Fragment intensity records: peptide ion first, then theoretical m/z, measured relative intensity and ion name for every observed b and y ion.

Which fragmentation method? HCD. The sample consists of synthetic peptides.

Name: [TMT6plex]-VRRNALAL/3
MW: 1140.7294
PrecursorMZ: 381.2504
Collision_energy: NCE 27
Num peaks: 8
132.102 100 y(1)
203.139 43 y(2)
243.174 16 b(2)(2+)
321.224 9 b(3)(2+)
378.246 18 b(4)(2+)
413.764 25 b(5)(2+)
470.306 59 b(6)(2+)
505.825 68 b(7)(2+)

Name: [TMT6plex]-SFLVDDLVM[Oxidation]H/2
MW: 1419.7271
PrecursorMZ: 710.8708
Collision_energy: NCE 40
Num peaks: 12
156.077 99 y(1)
303.112 20 y(2)
317.202 17 b(1)
402.181 2 y(3)
464.271 30 b(2)
577.355 53 b(3)
676.423 21 b(4)
791.450 23 b(5)
906.477 100 b(6)
1019.561 22 b(7)
1118.630 5 b(8)
1265.665 1 b(9)

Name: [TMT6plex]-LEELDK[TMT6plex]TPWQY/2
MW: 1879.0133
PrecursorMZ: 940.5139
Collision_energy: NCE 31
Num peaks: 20
310.140 9 y(2)
343.254 31 b(1)
472.297 25 b(2)
593.272 26 y(4)
593.858 22 b(6)(2+)
601.339 31 b(3)
644.382 59 b(7)(2+)
692.908 9 b(8)(2+)
694.320 9 y(5)
714.424 16 b(4)
785.948 69 b(9)(2+)
829.450 100 b(5)
849.977 72 b(10)(2+)
1051.577 52 y(6)
1166.604 17 y(7)
1186.708 25 b(6)
1279.688 11 y(8)
1287.756 33 b(7)
1408.731 12 y(9)
1537.774 14 y(10)

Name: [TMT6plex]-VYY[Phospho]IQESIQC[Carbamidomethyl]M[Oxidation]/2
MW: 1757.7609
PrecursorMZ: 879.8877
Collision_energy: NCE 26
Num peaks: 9
166.053 36 y(1)
326.084 100 y(2)
454.142 45 y(3)
848.416 30 b(4)
976.474 17 b(5)
1105.517 33 b(6)
1192.549 17 b(7)
1305.633 23 b(8)
1433.692 59 b(9)

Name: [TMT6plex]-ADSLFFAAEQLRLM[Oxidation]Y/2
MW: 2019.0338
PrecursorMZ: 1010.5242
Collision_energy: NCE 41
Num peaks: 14
182.081 3 y(1)
301.207 26 b(1)
416.234 100 b(2)
503.266 58 b(3)
616.350 57 b(4)
763.419 71 b(5)
789.927 17 b(12)(2+)
846.470 4 b(13)(2+)
910.487 31 b(6)
981.524 30 b(7)
1052.561 15 b(8)
1181.604 14 b(9)
1309.663 6 b(10)
1422.747 2 b(11)

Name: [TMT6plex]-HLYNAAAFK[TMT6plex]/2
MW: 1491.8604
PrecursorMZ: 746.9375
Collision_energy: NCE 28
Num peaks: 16
367.229 100 b(1)
376.276 46 y(1)
480.313 82 b(2)
523.344 31 y(2)
594.381 38 y(3)
643.377 35 b(3)
665.418 35 y(4)
736.456 34 y(5)
757.419 34 b(4)
828.457 32 b(5)
850.498 43 y(6)
899.494 24 b(6)
970.531 28 b(7)
1013.562 84 y(7)
1117.599 20 b(8)
1126.646 76 y(8)

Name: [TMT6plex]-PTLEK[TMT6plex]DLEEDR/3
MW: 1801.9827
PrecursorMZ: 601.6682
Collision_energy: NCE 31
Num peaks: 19
175.119 65 y(1)
290.146 51 y(2)
419.188 12 y(3)
428.271 4 b(2)
514.331 5 b(5)(2+)
541.355 3 b(3)
548.231 1 y(4)
567.304 11 y(7)(2+)
571.845 78 b(6)(2+)
628.387 14 b(7)(2+)
631.825 4 y(8)(2+)
661.315 34 y(5)
670.397 7 b(4)
688.367 4 y(9)(2+)
692.908 40 b(8)(2+)
738.891 5 y(10)(2+)
757.429 73 b(9)(2+)
776.342 2 y(6)
814.943 100 b(10)(2+)

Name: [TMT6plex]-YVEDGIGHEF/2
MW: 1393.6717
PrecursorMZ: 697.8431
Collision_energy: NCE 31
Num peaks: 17
166.086 2 y(1)
393.234 6 b(1)
432.188 9 y(3)
489.209 7 y(4)
492.302 6 b(2)
550.782 28 b(8)(2+)
602.293 1 y(5)
615.304 28 b(9)(2+)
621.345 7 b(3)
659.315 5 y(6)
736.371 30 b(4)
774.342 1 y(7)
793.393 38 b(5)
906.477 36 b(6)
963.498 100 b(7)
1002.453 1 y(9)
1100.557 3 b(8)